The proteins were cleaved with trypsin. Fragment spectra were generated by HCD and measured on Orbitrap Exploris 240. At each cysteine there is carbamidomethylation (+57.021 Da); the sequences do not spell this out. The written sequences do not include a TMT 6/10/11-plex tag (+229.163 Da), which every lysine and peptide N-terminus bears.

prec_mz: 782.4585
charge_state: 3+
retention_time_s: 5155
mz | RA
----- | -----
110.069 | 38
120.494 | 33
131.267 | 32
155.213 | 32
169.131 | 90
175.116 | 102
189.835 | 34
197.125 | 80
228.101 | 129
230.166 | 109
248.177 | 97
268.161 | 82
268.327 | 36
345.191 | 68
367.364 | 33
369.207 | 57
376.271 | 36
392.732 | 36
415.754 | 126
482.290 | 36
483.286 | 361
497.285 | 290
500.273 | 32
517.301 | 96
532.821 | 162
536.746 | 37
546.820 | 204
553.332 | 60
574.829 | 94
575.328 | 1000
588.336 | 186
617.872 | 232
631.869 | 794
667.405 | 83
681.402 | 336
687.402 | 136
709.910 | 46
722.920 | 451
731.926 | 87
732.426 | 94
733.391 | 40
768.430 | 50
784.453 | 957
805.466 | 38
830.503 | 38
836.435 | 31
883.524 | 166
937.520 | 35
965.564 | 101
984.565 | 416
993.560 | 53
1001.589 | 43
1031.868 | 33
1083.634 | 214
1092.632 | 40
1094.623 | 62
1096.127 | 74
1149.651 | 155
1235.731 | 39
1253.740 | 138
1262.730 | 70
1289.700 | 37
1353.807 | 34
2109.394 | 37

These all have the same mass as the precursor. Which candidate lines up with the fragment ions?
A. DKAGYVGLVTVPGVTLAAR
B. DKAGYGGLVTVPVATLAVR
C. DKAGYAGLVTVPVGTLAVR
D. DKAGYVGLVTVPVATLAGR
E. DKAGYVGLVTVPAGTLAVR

D, peptide DKAGYVGLVTVPVATLAGR. Matched b and y ions by option: 21 for A, 6 for B, 9 for C, 24 for D and 21 for E.

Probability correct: 99%
Fragment assignments:
575.328,b7²⁺
784.453,y8
631.869,b8²⁺
722.920,b10-H2O²⁺
984.565,y10
681.402,b9²⁺
497.285,b5²⁺
1083.634,y11
546.820,b6²⁺
588.336,y6
883.524,y9
1149.651,b7
1253.740,y13
687.402,y7
415.754,b4²⁺
230.166,tag ion
175.116,y1
965.564,b15²⁺
517.301,y5
732.426,b10²⁺ 13C
169.131,int. VP-CO
731.926,b10²⁺
268.161,int. PVA
197.125,int. VP
1262.730,b8
345.191,b1
369.207,int. PVAT
993.560,b5
1092.632,b6
1235.731,y13-H2O
830.503,b4
392.732,y8²⁺
482.290,int. PVATL
500.273,y5-NH3